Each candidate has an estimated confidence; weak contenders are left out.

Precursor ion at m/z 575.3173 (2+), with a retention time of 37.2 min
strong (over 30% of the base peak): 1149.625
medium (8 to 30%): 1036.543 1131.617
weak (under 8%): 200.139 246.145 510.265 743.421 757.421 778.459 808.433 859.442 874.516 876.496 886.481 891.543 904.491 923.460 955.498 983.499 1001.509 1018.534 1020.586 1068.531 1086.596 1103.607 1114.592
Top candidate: EEIRKTFNI
Confidence: 0.99
Other possibilities: nothing close
Modifications: none; Molecular formula: C51H84N14O16; Calculated mass: 1148.6190 Da; Mass error: +0.9 ppm; Cleavages seen: 6 of 8; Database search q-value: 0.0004; From protein: S-phase kinase-associated protein 1 (SKP1, P63208); Location: 133-141; Measured neutral mass: 1148.620 Da; Order taken from the database: R4-T6
Fragment ions:
* 246.145 = y2
* 510.265 = b4-H2O
* 757.421 = b6
* 778.459 = y6
* 874.516 = y7-NH3
* 876.496 = a7
* 886.481 = b7-H2O
* 891.543 = y7
* 904.491 = b7
* 1001.509 = b8-NH3
* 1018.534 = b8
* 1020.586 = y8
* 1149.625 = parent

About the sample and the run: Species sampled: Homo sapiens. Recorded for this sample: strain: C8166; material: T cell line cells; treatment: uninfected; extract: HLA class I-bound peptides (W6/32 immunoprecipitation). The peptides were not produced by a protease digestion step. The data come from Orbitrap Fusion Lumos.